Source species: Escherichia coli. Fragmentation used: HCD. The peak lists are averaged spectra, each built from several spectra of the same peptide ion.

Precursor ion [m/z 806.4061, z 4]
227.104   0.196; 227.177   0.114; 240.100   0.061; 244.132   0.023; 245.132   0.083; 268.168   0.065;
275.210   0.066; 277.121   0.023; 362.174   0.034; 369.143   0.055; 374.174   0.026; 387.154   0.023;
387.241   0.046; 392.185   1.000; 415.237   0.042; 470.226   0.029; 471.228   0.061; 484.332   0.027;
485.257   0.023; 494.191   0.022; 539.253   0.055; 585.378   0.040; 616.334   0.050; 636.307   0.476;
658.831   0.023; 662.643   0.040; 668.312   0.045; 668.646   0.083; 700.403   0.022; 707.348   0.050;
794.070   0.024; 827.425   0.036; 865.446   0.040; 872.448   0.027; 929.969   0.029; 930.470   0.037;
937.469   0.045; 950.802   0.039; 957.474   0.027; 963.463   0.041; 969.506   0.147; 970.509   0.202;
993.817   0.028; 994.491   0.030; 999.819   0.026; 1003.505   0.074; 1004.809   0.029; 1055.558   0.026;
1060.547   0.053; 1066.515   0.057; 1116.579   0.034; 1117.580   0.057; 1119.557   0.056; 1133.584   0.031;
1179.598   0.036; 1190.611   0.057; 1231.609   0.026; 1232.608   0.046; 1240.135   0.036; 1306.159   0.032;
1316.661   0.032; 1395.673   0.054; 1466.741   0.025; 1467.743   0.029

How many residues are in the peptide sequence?
Number of residues: 27.

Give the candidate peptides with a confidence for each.
LLEQEMVNFLFEGKEVHIEGYTPEDKK (0.99)

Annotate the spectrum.
227.177 -> b(2) | 275.210 -> y(2) | 616.334 -> y(5) | 658.831 -> y(11)²⁺ | 794.070 -> y(20)³⁺ | 865.446 -> y(15)²⁺ | 929.969 -> y(16)²⁺ | 930.470 -> y(16)²⁺ iso1 | 937.469 -> y(8) | 957.474 -> b(8) | 994.491 -> y(17)-H2O²⁺ | 1003.505 -> y(17)²⁺ | 1066.515 -> y(9) | 1133.584 -> y(19)²⁺ | 1179.598 -> y(10) | 1190.611 -> y(20)²⁺ | 1240.135 -> y(21)²⁺ | 1316.661 -> y(11)

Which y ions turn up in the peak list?
y2, y5, y8, y9, y10, y11, y15, y16, y17, y19, y20 and y21.

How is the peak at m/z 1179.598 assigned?
The signal at m/z 1179.598 is annotated y(10): the last 10 residues (IEGYTPEDKK), charge 1+.

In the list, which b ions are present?
b2 and b8.